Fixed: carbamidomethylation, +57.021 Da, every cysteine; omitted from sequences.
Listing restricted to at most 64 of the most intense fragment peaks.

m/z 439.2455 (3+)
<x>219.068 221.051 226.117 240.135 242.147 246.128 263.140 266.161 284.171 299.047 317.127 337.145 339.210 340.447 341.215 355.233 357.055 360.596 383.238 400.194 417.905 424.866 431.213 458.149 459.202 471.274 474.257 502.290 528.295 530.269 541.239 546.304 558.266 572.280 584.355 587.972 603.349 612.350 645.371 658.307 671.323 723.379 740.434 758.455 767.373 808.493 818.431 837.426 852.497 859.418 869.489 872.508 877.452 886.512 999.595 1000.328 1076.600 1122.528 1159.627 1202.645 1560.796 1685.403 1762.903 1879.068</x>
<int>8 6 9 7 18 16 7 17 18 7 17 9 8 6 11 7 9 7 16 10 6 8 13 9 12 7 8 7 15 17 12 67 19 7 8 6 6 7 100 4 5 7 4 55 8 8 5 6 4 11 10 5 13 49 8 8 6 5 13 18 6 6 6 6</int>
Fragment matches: [(284.171, "y2+ +HK"), (383.238, "y3+ +V"), (546.304, "y4+ +Y"), (645.371, "y5+ +V"), (758.455, "y6+ +I"), (886.512, "y7+ +Q"), (999.595, "y8+ +I"), (1159.627, "y9+ +C"), (317.127, "b3+ +VGC"), (558.266, "b5+ +IQ"), (266.161, "y2-H2O+"), (528.295, "y4-H2O+"), (869.489, "y7-NH3+"), (541.239, "b5-NH3+"), (242.147, "IQ internal"), (263.140, "VY internal"), (341.215, "QIV internal"), (355.233, "IQI internal"), (400.194, "YVH internal"), (459.202, "GCIQ internal")]
Hits: {"VGCIQIVYVHK": 0.99}
Modifications: only the fixed ones
Elemental formula: C60H98N16O15S
Theoretical neutral mass: 1314.7118 Da
Intensity explained: 58%
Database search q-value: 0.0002
From protein: Intermembrane lipid transfer protein VPS13C (Vps13c, Q8BX70)
Location: 1697-1707
Organism: Mus musculus
Observed mass: 1314.715 Da
Order not shown by the fragments: V1-G2, H10-K11

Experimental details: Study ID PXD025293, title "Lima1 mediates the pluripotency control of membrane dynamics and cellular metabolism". Organism of origin: Mus musculus. Sample conditions: treatment: proximity-dependent biotinylation of Lima1 interactors; extract: anti-biotin antibody enrichment of biotinylated peptides. Cleaved with trypsin. Source instrument: timsTOF Pro. Peaks come from MaxQuant's processed lists, in which most multiply charged fragments are given as 1+.